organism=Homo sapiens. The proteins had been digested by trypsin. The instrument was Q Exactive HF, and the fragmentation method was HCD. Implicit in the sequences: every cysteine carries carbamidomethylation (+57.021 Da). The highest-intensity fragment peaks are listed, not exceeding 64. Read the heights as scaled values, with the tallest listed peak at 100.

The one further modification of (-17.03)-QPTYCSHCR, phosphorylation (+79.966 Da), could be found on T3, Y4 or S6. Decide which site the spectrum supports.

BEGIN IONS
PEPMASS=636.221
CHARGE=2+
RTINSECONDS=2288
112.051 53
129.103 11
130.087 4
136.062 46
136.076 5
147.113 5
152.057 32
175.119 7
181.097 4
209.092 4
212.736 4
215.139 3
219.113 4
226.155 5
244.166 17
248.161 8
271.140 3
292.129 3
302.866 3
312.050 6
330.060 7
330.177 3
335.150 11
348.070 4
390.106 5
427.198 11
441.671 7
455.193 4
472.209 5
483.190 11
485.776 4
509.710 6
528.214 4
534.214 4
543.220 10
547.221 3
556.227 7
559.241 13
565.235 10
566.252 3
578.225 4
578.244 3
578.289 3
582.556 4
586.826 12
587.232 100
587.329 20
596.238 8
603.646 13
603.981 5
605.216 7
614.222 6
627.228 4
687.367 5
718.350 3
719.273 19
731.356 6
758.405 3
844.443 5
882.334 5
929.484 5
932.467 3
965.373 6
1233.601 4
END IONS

It is on T3, making the peptide (-17.03)-QPT(+79.97)YCSHCR. Placement on T3 fits b3+ at 390.106, y6++ at 441.671 and y6+ at 882.334; placement on Y4 does not. What is seen for y6++ at 441.671, y4+ at 559.241 and y5+ at 719.273 fits T3 and does not fit S6.

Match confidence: confident, 99%
Ion assignments: 136.076 is immonium Y, 175.119 is y1+, 181.097 is a2+, 209.092 is b2+, 292.129 is b3-H3PO4+, 335.150 is y2+, 390.106 is b3+, 441.671 is y6++, 455.193 is b4-H3PO4+, 472.209 is y3+, 483.190 is y7-H3PO4++, 559.241 is y4+, 587.232 is p-H3PO4++, 719.273 is y5+, 882.334 is y6+, 965.373 is y7-H3PO4+